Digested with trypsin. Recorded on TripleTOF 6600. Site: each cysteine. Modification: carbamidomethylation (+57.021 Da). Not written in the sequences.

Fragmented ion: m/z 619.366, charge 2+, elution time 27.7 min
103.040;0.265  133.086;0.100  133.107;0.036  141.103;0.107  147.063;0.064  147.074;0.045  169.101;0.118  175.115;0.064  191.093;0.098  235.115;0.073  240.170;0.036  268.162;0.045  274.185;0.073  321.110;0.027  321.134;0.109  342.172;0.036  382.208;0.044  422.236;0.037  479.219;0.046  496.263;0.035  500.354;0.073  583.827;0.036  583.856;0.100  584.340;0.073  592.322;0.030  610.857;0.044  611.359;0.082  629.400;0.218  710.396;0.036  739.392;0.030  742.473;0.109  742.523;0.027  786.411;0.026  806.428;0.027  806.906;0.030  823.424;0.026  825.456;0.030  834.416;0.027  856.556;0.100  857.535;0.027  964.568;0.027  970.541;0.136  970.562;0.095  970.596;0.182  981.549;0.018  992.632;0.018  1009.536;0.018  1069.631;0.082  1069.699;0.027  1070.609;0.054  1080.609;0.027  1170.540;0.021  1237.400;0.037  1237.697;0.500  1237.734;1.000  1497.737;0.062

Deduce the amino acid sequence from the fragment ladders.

The precursor m/z of 619.366 at charge 2+ translates to a neutral mass of 1236.717 Da.

Reading from the C-terminal end, the y series starts at water plus a proton (19.018):
y2 274.185: +255.167 = tentatively R + V, order unknown
y4 500.354: +226.169 = possibly L/I + L/I
y5 629.400: +129.046 = E
y6 742.473: +113.073 = L/I
y8 970.562: +228.089 = tentatively M + P, or N + N, order unknown
y9 1069.631: +99.069 = V
From the last y ion to the intact peptide (MH+): 168.09 = tentatively A + P, order unknown

b series | from N-terminus | start H+ (1.007):
b? 268.162: +267.155 = a gap, left open
b? 382.208: +114.046 = N

Given the precursor mass, the b ion at 382.208 and the y ion at 742.473 break bonds that are 114.05 apart: N

These steps get as far as [168.09]VNNLE[226.169][255.167], leaving the gaps open. Read L as L or I.

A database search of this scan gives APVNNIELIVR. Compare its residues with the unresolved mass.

168.09 Da is AP, whose residues add up to 168.090.
226.169 Da is LI, whose residues add up to 226.168.
255.167 Da is VR, whose residues add up to 255.170.
Total: 1236.719 Da calculated, 1236.717 Da from the precursor.

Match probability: 0.99
Fragment annotation:
| m/z | ion |
|---|---|
| 141.103 | a2 |
| 240.170 | a3 |
| 268.162 | b3 |
| 274.185 | y2 |
| 382.208 | b4 |
| 479.219 | b5-NH3 |
| 500.354 | y4 |
| 583.856 | y10 2+ |
| 610.857 | p-NH3 2+ |
| 629.400 | y5 |
| 742.473 | y6 |
| 970.562 | y8 |
| 1069.631 | y9 |